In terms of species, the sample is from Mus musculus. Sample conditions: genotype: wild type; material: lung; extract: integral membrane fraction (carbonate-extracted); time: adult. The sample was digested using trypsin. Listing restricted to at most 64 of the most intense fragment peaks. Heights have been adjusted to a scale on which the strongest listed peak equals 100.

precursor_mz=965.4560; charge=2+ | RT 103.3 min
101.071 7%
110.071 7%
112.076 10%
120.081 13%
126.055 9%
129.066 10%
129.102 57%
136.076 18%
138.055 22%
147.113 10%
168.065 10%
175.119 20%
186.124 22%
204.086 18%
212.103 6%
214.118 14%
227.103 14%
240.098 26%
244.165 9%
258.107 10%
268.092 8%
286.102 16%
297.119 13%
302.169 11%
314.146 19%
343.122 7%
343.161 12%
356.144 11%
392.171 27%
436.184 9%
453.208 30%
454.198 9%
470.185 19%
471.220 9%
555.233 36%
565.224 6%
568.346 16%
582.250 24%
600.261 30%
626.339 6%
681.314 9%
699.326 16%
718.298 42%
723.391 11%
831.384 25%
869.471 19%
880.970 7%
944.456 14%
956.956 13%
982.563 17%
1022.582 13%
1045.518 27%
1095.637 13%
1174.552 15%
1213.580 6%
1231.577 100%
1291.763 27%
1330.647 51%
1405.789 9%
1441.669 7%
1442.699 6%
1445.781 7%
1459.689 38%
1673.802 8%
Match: EQGK(+27.99)EVGETLLYYGC(+57.02)R
P(correct): 0.60
Next best: (+27.99)-EQGKEVGETLLYYGC(+57.02)R (0.25)
Protein match: NADPH--cytochrome P450 reductase (Por, P37040) | Species: Mus musculus
Annotation (first sequence): y10 = 1231.577 | y11 = 1330.647 | y5 = 718.298 | y12 = 1459.689 | y4 = 555.233 | b5 = 600.261 | b4-18 = 453.208 | y3 = 392.171 | y8 = 1045.518 | b2-18 = 240.098 | y6 = 831.384 | b5-18 = 582.250 | int. GK(+27.99)-28 = 186.124 | y1 = 175.119 | immonium Y = 136.076 | b6 = 699.326 | y9 = 1174.552 | y7 = 944.456 | int. GK(+27.99) = 214.118 | b3-18 = 297.119 | int. GK(+27.99)E = 343.161 | b2 = 258.107 | b4-17 = 454.198 | b6-18 = 681.314 | b4 = 471.220 | y12-18 = 1441.669 | immonium Q = 101.071